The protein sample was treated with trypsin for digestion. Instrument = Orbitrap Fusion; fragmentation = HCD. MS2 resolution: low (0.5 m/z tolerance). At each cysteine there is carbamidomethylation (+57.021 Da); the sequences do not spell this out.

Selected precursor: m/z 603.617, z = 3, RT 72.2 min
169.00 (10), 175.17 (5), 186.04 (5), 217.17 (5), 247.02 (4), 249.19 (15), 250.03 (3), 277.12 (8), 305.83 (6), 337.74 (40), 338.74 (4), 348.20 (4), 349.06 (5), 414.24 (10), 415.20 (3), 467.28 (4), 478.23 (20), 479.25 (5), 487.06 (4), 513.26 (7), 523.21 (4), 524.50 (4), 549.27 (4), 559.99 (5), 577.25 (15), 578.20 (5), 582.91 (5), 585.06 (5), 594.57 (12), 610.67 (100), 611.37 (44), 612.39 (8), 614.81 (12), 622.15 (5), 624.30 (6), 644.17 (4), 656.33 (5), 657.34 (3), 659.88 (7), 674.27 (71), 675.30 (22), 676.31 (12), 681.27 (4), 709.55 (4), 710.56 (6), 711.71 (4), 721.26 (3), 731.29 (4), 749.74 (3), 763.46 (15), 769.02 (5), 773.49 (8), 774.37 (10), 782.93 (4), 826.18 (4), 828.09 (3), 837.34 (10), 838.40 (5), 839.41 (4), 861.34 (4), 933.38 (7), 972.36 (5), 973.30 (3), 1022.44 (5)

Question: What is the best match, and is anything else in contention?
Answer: YLMDTYGQYPVGM(ox)VR
Estimated probability: 99%

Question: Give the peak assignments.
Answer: 175.17 (y1); 478.23 (y4); 577.25 (y5); 674.27 (y6); 337.74 (y6²⁺); 837.34 (y7); 1022.44 (y9); 277.12 (b2); 523.21 (b4); 624.30 (b5); 972.36 (b8); 656.33 (y6-H2O); 249.19 (a2); 479.25 (y4 13C); 578.20 (y5 13C); 675.30 (y6 13C); 838.40 (y7 13C); 973.30 (b8 13C)

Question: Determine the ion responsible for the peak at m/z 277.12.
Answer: Identity of m/z 277.12: b2 - the first 2 residues (YL), charge 1+.

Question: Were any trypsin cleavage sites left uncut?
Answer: Missed cleavages: none.